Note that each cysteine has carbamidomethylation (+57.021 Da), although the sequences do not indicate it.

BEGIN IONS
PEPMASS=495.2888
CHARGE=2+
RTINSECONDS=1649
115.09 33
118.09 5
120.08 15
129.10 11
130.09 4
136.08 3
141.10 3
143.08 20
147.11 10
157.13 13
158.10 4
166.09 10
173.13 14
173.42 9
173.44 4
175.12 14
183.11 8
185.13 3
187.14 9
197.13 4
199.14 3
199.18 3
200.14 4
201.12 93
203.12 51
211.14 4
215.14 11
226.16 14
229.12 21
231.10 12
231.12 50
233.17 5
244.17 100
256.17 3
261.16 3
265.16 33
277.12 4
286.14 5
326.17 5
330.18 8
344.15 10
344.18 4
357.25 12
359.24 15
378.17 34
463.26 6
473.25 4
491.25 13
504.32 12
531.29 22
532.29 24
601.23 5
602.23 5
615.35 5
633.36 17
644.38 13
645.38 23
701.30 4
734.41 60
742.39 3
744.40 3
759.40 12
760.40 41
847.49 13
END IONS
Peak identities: 115.09 a2+, 120.08 immonium F, 129.10 y1-H2O+, 130.09 y1-NH3+, 143.08 b2+, 147.11 y1+, 226.16 y2-H2O+, 244.17 y2+, 256.17 b3+, 326.17 ITE-H2O internal, 344.18 ITE internal, 357.25 y3+, 378.17 TEF internal, 491.25 ITEF internal, 504.32 y4+, 615.35 y5-H2O+, 633.36 y5+, 734.41 y6+, 847.49 y7+
What it could be: {"AAITEFLPK": "confident"}
Mods: none
Molecular formula: C47H76N10O13
Mass error: +3.7 ppm
Observed mass: 988.563 Da
Residues the ladder does not order: none

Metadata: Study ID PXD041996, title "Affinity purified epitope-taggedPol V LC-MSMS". Derived from Arabidopsis thaliana. Sample conditions: strain: T87 cell line; material: cultured cells; genotype: stably expressing 3xFLAG-10xHis-NRPE1 and GFP; extract: anti-FLAG affinity purified Pol V complex; medium: JPL3 medium. Proteins were digested with trypsin. The measurements used Q Exactive as the mass spectrometer and HCD for fragmentation.